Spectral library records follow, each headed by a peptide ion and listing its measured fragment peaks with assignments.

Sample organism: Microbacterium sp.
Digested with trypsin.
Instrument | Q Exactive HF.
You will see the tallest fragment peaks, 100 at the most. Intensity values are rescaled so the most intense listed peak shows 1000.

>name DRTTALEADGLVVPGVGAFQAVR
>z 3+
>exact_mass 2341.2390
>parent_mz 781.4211
[1001.552,1000] <y10>
[1030.478,350] <b10>
[1143.563,314] <b11>
[748.409,221] <y7>
[1242.628,197] <b12>
[1341.700,159] <b13>
[904.498,142] <y9>
[1100.622,134] <y11>
[175.119,92] <y1>
[973.459,91] <b9>
[1313.712,81] <a13>
[1214.635,81] <a12>
[254.151,74] <internal-VPG>
[847.479,62] <y8>
[787.392,58] <b7>
[620.349,55] <y5>
[1115.565,55] <a11>
[658.349,49] <b6>
[860.421,49]
[1200.683,45]
[173.128,43]
[984.535,42] <y10-NH3>
[226.154,39]
[1199.694,36] <y12>
[473.281,36] <y4>
[244.092,35] <internal-ADG>
[985.522,31]
[858.434,29] <b8>
[311.171,18] <internal-PGVG>
[501.280,18] <y10^2>
[382.208,17] <internal-PGVGA>
[243.133,17] <internal-LE>
[959.487,16]
[691.387,16] <y6>
[171.149,16]
[353.216,15] <internal-VVPG>
[345.224,14] <y3>
[185.128,14] <internal-AL>
[201.123,13]
[383.207,13]
[274.187,13] <y2>
[545.265,13] <b5>
[240.135,12]
[803.397,12]
[298.101,12]
[211.144,11]
[731.351,10]
[325.223,10]
Confidence in the match: almost certain, 99%

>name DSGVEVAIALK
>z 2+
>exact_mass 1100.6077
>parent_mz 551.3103
[242.077,1000] <b3-H2O>
[743.465,878] <y7>
[129.102,711] <y1-H2O>
[175.071,701] <a2>
[260.087,557] <b3>
[185.055,479] <b2-H2O>
[331.233,453] <y3>
[614.424,411] <y6>
[147.113,319] <y1>
[203.065,300] <b2>
[515.355,298] <y5>
[331.163,279] <a4>
[899.551,250] <y9>
[130.050,240]
[86.097,201] <imm. L/I>
[444.318,200] <y4>
[157.097,194] <internal-GV>
[484.273,156]
[88.040,148] <a1>
[300.154,147] <internal-EVA>
[260.196,146] <y2>
[229.119,144] <internal-VE>
[130.086,144] <y1-NH3>
[313.150,134]
[725.453,126] <y7-H2O>
[842.536,108] <y8>
[84.081,99] <imm. K-NH3>
[355.234,99] <internal-VAIA>
[359.156,98] <b4>
[185.129,94] <internal-AI>
[157.061,83]
[256.166,81] <internal-AIA>
[115.051,80]
[197.056,78]
[413.241,76] <internal-EVAI>
[466.263,69]
[371.194,66]
[230.081,62]
[286.139,60] <internal-GVE>
[102.056,54] <imm. E>
[136.075,53]
[395.230,39]
[201.123,39] <internal-VE-CO>
[224.068,36]
[139.050,36]
[640.371,34]
[282.145,32] <internal-EVA-H2O>
[242.186,31] <y2-H2O>
[614.526,31]
[129.113,30]
[597.361,30]
[385.206,30] <internal-GVEV>
[244.131,29] <internal-SGV>
[226.119,29] <internal-SGV-H2O>
[157.134,28] <internal-AI-CO>
[284.197,28] <internal-VAI>
[399.222,27] <internal-VEVA>
[456.243,27]
[488.201,25] <b5>
[183.113,24]
[171.112,24] <internal-VA>
[468.318,24]
[214.082,23]
[357.175,21]
[115.087,21]
[367.238,20]
[145.060,20] <internal-SG>
Confidence in the match: almost certain, 99%

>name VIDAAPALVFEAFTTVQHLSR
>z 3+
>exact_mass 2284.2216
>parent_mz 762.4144
[185.165,1000] <a2>
[169.097,521] <internal-AP>
[282.181,514] <internal-PAL>
[1436.735,383] <y12 iso1>
[1435.734,336] <y12>
[213.160,331] <b2>
[921.455,278]
[243.133,269]
[328.187,246] <b3>
[258.108,239] <internal-DAA>
[1159.620,210] <y10>
[1088.580,208] <y9>
[381.249,202] <internal-PALV>
[1288.663,188] <y11>
[941.519,187] <y8>
[353.256,169]
[187.072,162] <internal-DA>
[357.178,161]
[300.156,156] <internal-IDA>
[1535.801,140] <y13 iso1>
[215.140,131]
[840.478,111] <y7>
[1020.520,111]
[399.225,104] <b4>
[597.363,104]
[157.097,104]
[1534.796,103] <y13>
[640.357,102] <y5>
[371.193,100] <internal-IDAA>
[820.406,100]
[657.362,98] <internal-PALVFE>
[159.077,98] <internal-DA-CO>
[512.295,98] <y4>
[201.124,61] <internal-TV>
[173.129,57] <internal-TV-CO>
[719.365,53]
[229.118,53] <internal-ID>
[1364.640,47]
[284.196,46] <internal-ALV>
[426.199,46]
[356.220,45]
[175.119,44] <y1>
[211.180,42]
[262.151,42] <y2>
[186.124,41]
[539.282,41]
[185.129,39] <internal-AL>
[375.234,38] <y3>
[1418.730,35]
[528.322,33] <internal-PALVF>
[197.130,32]
[385.212,32]
[449.214,31]
[315.205,31]
[171.113,30]
[239.177,30]
[212.104,29]
[167.081,29]
Confidence in the match: almost certain, 99%